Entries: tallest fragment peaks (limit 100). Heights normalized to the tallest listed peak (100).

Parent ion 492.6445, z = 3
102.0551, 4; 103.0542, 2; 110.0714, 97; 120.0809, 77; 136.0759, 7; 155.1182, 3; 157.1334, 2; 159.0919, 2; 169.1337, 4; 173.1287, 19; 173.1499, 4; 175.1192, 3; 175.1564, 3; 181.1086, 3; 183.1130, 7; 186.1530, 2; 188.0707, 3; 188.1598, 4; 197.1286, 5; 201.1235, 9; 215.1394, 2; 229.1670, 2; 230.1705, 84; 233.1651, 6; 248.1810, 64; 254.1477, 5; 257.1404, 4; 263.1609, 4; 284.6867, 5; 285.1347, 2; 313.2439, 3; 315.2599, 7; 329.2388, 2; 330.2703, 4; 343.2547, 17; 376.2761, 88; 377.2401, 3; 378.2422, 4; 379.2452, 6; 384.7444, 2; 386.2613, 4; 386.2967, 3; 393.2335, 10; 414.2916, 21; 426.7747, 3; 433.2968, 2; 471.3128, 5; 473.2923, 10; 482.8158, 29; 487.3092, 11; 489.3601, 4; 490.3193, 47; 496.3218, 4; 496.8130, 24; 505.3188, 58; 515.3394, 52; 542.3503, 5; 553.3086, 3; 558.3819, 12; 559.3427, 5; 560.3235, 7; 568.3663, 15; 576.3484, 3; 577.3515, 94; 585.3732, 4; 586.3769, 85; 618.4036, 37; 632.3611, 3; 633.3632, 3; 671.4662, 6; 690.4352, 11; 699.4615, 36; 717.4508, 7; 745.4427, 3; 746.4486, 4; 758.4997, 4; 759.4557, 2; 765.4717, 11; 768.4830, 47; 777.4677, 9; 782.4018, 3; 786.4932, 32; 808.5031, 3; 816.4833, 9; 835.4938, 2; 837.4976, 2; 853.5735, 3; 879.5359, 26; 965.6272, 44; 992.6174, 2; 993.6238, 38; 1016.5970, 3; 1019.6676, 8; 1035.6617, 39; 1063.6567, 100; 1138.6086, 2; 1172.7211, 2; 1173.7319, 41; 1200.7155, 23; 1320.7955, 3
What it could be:
- [+229.1629]-LATALSLSNK[+229.1629] 0.99
Modified residues: a TMT 6/10/11-plex tag on the N-terminus and a TMT 6/10/11-plex tag on K10
Formula: C60[13C]8H120N14[15N]2O19
Calculated mass: 1474.9125 Da
Precursor error: -0.5 ppm
Intensity explained: 42%
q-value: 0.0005
Taxon: Homo sapiens
Precursor neutral mass: 1474.912 Da
Order not shown by the fragments: none
Ion assignments: 230.17 intact tag, 315.26 a1, 343.25 b1, 376.28 y1, 386.30 a2, 414.29 b2, 473.29 y2-NH3, 490.32 y2, 515.34 b3, 558.38 a4, 559.34 y3-H2O, 560.32 y3-NH3, 568.37 b4-H2O, 577.35 y3, 586.38 b4, 671.47 a5, 690.44 y4, 699.46 b5, 758.50 a6, 759.46 y5-H2O, 768.48 b6-H2O, 777.47 y5, 786.49 b6

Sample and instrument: The biological material was derived from Homo sapiens. The sample: material: esophageal biopsy; multiplexed: Barrett's esophagus, paired adjacent normal and non-Barrett's control biopsies. Digestion enzyme: trypsin. The instrument was Q Exactive HF-X. The peak lists were processed by MaxQuant, which moves fragments of known charge to their 1+ m/z.